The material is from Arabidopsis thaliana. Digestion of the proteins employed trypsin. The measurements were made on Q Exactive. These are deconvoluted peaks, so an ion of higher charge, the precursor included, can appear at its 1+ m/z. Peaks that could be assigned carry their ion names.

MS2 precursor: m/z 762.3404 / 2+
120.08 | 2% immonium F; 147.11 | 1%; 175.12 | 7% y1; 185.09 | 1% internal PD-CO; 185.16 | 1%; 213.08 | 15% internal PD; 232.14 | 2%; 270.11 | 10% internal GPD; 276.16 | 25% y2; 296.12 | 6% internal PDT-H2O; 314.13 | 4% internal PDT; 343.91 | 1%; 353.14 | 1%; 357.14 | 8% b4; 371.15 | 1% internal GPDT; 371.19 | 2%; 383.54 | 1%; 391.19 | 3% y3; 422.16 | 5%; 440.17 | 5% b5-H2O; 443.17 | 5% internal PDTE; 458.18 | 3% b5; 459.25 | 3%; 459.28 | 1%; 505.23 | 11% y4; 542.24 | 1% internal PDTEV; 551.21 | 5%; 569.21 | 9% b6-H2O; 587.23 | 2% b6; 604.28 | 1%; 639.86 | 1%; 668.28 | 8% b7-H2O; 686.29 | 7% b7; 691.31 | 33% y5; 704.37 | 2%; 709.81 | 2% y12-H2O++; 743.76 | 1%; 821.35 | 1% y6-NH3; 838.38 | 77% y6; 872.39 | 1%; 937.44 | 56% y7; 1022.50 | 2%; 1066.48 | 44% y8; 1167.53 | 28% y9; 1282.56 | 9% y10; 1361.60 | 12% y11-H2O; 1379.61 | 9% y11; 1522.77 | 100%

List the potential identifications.
1) SGPDTEVFWNDTR (confidence 0.99)

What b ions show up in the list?
b4, b5, b6 and b7.